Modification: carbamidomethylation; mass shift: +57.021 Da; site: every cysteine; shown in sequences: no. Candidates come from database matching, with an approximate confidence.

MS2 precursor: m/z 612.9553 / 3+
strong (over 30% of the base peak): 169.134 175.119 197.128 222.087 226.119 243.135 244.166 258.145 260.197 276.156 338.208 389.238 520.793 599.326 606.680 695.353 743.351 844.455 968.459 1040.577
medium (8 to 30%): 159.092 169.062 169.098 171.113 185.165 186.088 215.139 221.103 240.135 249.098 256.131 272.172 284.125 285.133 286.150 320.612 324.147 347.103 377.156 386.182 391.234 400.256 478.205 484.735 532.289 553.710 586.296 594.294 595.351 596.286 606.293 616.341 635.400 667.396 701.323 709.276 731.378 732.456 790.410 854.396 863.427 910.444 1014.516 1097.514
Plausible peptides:
* APTFHWEPQHCGEIK (highly likely, 90%)
Calculated mass: 1835.8413 Da | Cleavages seen: 7 of 14 | Neutral mass: 1835.844 Da
Peak labels: 260.197 = y2; 389.238 = y3; 606.293 = y5; 743.351 = y6; 968.459 = y8; 484.735 = y8^2; 1097.514 = y9; 169.098 = b2; 854.396 = y7-NH3; 159.092 = imm W

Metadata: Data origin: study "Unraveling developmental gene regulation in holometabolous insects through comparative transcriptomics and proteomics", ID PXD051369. Origin (species): Bombyx mori. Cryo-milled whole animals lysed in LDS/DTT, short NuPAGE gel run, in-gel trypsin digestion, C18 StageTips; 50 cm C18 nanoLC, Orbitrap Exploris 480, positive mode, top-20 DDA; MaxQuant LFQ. Conditions of this sample: material: whole animal; time: pupa, day 3 post-pupation; stage: pupa. The digestion used trypsin. Spectra from Orbitrap Exploris 480, fragmentation method HCD.